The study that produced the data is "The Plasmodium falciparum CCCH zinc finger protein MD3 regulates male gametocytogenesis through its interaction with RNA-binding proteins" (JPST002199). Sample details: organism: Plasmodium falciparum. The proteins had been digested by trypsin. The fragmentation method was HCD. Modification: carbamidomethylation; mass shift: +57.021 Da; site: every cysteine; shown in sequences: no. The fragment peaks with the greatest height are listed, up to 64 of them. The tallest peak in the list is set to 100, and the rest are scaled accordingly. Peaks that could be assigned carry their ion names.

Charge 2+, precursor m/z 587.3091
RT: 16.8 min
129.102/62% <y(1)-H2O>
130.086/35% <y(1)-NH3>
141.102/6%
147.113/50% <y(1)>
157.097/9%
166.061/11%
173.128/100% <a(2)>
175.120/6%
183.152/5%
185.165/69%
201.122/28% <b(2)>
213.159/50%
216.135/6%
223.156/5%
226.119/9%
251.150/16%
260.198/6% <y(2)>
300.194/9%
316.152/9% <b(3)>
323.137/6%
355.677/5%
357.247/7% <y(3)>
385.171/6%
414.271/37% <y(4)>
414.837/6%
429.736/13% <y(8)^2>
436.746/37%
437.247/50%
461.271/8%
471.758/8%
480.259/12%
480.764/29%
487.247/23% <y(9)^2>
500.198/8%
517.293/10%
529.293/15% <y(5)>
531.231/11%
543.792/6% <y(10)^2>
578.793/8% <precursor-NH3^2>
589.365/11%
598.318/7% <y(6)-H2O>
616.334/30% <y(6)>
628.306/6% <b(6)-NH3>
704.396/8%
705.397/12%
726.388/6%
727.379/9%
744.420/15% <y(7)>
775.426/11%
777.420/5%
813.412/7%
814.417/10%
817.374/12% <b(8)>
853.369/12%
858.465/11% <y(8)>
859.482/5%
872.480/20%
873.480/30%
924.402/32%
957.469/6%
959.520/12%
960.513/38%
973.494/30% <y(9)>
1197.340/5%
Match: SLDNKSDGPLK [very strong, 99%]
Modifications: none | Monoisotopic mass: 1172.6037 Da | Precursor mass error: -0.1 ppm | Explained intensity: 45% | Bond coverage: 10 of 10 | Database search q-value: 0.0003 | Measured neutral mass: 1172.604 Da